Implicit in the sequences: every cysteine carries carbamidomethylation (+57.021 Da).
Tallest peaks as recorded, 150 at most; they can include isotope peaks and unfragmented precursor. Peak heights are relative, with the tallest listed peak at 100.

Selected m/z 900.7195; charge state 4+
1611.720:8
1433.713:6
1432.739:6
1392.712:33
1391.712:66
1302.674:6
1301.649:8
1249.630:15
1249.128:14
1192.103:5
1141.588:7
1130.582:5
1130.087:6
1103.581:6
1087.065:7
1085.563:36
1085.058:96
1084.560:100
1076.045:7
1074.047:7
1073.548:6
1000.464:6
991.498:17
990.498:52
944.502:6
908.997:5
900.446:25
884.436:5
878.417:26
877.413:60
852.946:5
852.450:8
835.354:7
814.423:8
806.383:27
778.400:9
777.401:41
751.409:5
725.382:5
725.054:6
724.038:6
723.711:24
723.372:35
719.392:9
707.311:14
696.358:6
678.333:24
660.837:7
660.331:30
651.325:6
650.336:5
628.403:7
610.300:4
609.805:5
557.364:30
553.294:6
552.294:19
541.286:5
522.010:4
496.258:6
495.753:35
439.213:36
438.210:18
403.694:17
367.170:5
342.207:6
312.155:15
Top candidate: THQAPGDVALLDTLPGWTVHVPGHEDEVAPLLSK
Confidence: 0.90
Not ruled out: nothing close
Modified residues: none | Chemical formula: C162H251N43O50 | Calculated mass: 3598.8420 Da | Matched intensity: 78% | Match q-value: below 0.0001 | Protein: Transketolase (RAM_03330, A0A9R0NR95) | Protein positions: 120-153 | Precursor neutral mass: 3598.849 Da | Residues the ladder does not order: T1-Q3, P5-D7, P15-V19, H20-V21, P22-V28, P30-K34
Peaks accounted for:
367.170,b3
403.694,b8^2+
438.210,b4
439.213,b9^2+
495.753,b10^2+
496.258,b10^2+ isotope
552.294,b11^2+
553.294,internal PGDVAL
557.364,y5
609.805,b12^2+
628.403,y6
651.325,b13-H2O^2+
660.331,b13^2+
660.837,b13^2+ isotope
678.333,internal PGWTVH
696.358,y13^2+
707.311,b7
723.372,y20^3+
723.711,y20^3+ isotope
806.383,b8
814.423,y15^2+
877.413,b9
878.417,b9 isotope
990.498,b10
991.498,b10 isotope
1076.045,y20-NH3^2+
1084.560,y20^2+
1085.058,y20^2+ isotope
1085.563,y20^2+ 2nd isotope
1103.581,b11
1249.128,y23^2+
1249.630,y23^2+ isotope
1301.649,b13-H2O
1391.712,y13
1392.712,y13 isotope
1432.739,b14

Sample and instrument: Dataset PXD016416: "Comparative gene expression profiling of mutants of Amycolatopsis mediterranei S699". Origin (species): Amycolatopsis mediterranei S699. Recorded for this sample: material: cells. Protein cleavage by trypsin. For these measurements the instrument was Q Exactive.